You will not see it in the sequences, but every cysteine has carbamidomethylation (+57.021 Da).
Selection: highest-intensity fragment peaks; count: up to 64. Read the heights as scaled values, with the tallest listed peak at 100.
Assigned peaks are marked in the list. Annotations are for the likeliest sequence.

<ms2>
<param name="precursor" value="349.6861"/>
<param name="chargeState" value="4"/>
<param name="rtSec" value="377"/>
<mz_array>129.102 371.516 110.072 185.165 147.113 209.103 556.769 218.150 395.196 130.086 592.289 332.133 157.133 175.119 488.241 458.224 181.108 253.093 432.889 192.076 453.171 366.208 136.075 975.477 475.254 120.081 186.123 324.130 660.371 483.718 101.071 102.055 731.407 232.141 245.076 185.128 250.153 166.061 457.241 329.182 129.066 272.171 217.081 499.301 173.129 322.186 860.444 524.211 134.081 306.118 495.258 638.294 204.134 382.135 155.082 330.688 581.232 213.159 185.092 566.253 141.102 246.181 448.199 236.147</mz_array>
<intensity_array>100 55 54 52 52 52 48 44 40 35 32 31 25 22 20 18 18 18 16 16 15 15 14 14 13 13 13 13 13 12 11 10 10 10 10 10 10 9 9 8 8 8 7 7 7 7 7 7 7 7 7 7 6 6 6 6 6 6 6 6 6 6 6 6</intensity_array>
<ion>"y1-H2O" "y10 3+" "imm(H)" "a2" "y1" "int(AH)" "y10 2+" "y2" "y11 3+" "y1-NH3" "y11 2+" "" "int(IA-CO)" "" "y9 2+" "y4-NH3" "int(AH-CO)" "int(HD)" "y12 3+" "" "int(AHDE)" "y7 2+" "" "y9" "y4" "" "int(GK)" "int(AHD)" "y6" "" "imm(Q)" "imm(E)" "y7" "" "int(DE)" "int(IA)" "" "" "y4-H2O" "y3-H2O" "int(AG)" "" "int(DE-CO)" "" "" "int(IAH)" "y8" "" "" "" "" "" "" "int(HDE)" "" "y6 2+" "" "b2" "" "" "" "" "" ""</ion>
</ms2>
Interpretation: VIAHDEAGKQEAK
Match probability: 0.99
Also possible: n/a
PTMs: none
Molecular formula: C59H98N18O21
Precursor error: -0.1 ppm
Matched intensity: 78%
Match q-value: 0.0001
Source protein: Uncharacterized protein (AXG93_3810s1100, A0A176VE94)
Residues: 40-52
Taxon: Marchantia polymorpha
Residues whose order the peaks leave open: G8-K9, Q10-E11

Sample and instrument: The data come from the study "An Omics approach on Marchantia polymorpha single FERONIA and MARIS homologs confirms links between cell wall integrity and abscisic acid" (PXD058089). This sample is of Marchantia polymorpha origin. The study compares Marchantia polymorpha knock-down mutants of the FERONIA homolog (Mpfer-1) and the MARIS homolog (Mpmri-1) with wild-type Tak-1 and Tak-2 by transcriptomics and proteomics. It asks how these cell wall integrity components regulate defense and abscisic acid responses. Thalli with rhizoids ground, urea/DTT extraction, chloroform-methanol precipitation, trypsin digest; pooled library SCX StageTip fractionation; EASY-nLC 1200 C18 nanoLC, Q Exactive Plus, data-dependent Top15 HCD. The sample: run type: fraction series; material: thallus with rhizoids; pooled conditions: Tak-1, Tak-2, Mpfer-1, Mpmri-1; extract: strong cation exchange fractionation; fraction: SCX fraction 7. The digestion used trypsin. Peptides were fragmented with HCD and the spectra were recorded on Q Exactive Plus.